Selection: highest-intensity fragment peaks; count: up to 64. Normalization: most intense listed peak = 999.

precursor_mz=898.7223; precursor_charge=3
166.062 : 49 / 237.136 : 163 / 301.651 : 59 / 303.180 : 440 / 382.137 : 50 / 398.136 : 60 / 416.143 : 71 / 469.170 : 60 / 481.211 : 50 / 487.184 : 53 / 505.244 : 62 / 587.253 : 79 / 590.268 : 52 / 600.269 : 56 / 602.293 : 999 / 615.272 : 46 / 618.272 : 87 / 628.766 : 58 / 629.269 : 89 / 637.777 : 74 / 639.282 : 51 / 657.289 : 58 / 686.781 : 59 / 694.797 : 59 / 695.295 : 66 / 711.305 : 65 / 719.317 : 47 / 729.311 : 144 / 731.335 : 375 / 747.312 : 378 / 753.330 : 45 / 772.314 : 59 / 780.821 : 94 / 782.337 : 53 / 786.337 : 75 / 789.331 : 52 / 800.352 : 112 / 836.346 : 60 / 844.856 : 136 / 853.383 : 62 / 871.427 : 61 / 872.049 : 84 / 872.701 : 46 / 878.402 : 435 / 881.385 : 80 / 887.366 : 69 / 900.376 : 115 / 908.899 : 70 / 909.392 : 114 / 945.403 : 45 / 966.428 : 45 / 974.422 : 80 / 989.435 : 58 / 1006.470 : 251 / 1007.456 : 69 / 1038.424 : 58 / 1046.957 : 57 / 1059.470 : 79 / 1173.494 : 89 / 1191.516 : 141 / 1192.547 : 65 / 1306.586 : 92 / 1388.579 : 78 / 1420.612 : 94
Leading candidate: VHEDHEPTNNTNN[+0.9840]GQQFEPSDQR
Conf.: likely
Runners-up: none close
Measured neutral mass: 2693.145 Da
Fragment matches: 303.18 y2; 505.24 y4; 602.29 y5; 301.65 y5++; 731.34 y6; 878.40 y7; 1006.47 y8; 1306.59 y11; 1420.61 y12; 974.42 y17++; 237.14 b2; 481.21 b4; 618.27 b5; 747.31 b6; 945.40 b8; 1173.49 b10; 587.25 b10++; 637.78 b11++; 1388.58 b12; 694.80 b12++; 780.82 b14++; 844.86 b15++; 989.44 y8-NH3; 628.77 b11-H2O++; 629.27 b11-NH3++; 772.31 b14-NH3++; 836.35 b15-NH3++; 900.38 b16-NH3++; 1038.42 b18-NH3++; 590.27 a5; 719.32 a6; 382.14 HED internal; 695.30 b12++ M+1

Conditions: Sample conditions: material: cells; genotype: wild type; treatment: electron donor: methanol; dose: 20 mM; medium: sulfate basal medium with cobalt and vitamin B12; time: mid-exponential phase. Proteolysis was carried out with trypsin. Run on Orbitrap Exploris 480, fragmented with HCD.